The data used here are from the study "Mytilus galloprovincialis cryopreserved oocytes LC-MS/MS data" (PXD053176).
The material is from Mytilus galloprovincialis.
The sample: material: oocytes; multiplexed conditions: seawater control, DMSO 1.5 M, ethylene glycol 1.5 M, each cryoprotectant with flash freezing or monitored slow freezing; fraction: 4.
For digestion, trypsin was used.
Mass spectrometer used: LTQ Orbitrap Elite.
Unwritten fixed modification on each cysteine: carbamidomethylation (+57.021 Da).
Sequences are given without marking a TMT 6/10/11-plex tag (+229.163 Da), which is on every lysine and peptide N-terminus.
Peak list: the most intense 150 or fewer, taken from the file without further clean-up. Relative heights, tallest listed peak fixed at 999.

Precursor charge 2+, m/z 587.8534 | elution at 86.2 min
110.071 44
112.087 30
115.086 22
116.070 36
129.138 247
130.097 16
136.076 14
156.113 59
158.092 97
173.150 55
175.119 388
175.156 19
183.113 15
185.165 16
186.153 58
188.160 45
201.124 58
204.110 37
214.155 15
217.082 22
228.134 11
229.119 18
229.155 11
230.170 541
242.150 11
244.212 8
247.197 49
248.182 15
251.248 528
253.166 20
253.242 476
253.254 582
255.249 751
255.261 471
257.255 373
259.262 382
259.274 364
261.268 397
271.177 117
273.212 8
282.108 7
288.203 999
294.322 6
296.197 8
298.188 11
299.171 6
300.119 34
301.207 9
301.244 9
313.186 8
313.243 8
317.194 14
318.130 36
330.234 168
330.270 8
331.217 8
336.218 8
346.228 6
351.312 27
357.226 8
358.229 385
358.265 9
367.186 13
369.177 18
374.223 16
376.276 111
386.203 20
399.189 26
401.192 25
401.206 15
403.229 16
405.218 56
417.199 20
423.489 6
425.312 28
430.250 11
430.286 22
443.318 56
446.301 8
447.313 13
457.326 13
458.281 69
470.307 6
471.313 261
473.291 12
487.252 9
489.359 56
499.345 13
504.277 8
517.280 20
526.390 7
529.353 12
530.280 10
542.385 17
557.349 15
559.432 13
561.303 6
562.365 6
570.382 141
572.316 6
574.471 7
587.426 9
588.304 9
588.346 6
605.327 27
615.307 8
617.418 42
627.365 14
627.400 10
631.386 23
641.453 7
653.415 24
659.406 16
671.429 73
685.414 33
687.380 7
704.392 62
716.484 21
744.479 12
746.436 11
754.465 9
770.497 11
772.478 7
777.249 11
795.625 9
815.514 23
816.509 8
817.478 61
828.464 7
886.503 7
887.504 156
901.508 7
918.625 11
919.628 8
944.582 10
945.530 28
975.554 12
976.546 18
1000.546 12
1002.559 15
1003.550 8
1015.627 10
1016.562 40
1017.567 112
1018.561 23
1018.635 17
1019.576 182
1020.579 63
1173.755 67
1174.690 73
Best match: QIVTTDLR
P(correct): 99%
Competing matches: none
Calculated monoisotopic mass: 1173.6920 Da; Error: +0.2 ppm; Explained intensity: 37%; Bond coverage: 7 of 7; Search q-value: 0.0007
Identified fragments: y1 at 175.12; y2 at 288.20; y3 at 403.23; y4 at 504.28; y5 at 605.33; y6 at 704.39; y7 at 817.48; b1 at 358.23; b2 at 471.31; b3 at 570.38; b4 at 671.43; b5 at 772.48; b6 at 887.50; y1-NH3 at 158.09; y2-NH3 at 271.18; y3-NH3 at 386.20; y4-NH3 at 487.25; b4-H2O at 653.42; b5-H2O at 754.47; a1 at 330.23; a2 at 443.32; a3 at 542.39; a5 at 744.48; internal TTD-H2O at 300.12; internal TTD at 318.13; internal VTTD at 417.20; immonium R-NH3 at 112.09; whole tag at 230.17; tag reporter at 129.14